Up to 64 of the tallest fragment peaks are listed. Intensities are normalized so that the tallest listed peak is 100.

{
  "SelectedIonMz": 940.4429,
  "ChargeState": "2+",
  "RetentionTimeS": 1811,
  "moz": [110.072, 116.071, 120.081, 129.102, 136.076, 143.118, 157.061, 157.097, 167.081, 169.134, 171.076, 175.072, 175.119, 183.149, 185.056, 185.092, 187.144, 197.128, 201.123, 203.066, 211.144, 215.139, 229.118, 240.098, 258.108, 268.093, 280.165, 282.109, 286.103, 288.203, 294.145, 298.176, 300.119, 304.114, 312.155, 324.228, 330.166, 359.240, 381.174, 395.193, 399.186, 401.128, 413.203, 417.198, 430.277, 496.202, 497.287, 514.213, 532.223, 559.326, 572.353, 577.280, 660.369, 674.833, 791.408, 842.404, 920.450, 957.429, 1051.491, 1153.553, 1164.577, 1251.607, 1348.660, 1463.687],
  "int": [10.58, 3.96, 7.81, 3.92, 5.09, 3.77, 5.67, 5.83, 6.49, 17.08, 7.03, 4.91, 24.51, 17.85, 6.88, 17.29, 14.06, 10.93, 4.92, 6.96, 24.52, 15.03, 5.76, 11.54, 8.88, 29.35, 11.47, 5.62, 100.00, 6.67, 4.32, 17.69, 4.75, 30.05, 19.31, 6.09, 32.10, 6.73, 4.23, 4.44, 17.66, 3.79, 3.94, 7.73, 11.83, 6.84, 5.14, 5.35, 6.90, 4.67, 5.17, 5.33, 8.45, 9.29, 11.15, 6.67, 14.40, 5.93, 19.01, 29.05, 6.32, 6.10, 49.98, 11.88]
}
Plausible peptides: {"DSTLDPSLMEMTEAALR": "confident, 99%"}
Elemental formula: C77H130N20O30S2
Calculated mass: 1878.8703 Da
Error: +0.5 ppm
Share of listed intensity explained: 69%
Backbone bonds with an ion: 15 of 16
Protein: Alkaline phosphatase, placental type (ALPP, P05187)
Position in protein: 303-319
Peak assignments: 286.103: b3-H2O, 1348.660: y12, 330.166: internal TLD, 304.114: b3, 175.119: y1, 312.155: internal TLD-H2O, 1051.491: y9, 298.176: internal PSL, 399.186: b4-H2O, 185.092: internal PS, 215.139: internal TL, 920.450: y8, 187.144: internal TL-CO, 1463.687: y13, 430.277: y4, 280.165: internal PSL-H2O, 791.408: y7, 197.128: internal TL-H2O, 674.833: y12²⁺, 660.369: y6, 417.198: b4, 203.066: b2, 532.223: b5, 185.056: b2-H2O, 359.240: y3, 288.203: y2, 167.081: internal PS-H2O, 1164.577: y10, 1251.607: y11, 157.097: internal PS-CO, 229.118: internal LD, 282.109: internal DPS-H2O, 514.213: b5-H2O, 201.123: internal SL, 175.072: a2, 300.119: internal DPS, 559.326: y5, 413.203: internal LDPS

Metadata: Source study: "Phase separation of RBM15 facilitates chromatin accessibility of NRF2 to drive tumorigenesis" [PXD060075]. Derived from Homo sapiens. Recorded for this sample: extract: immunoprecipitate, in-gel digest. The enzyme used for digestion was trypsin. MS2 spectra: HCD, acquired on Q Exactive.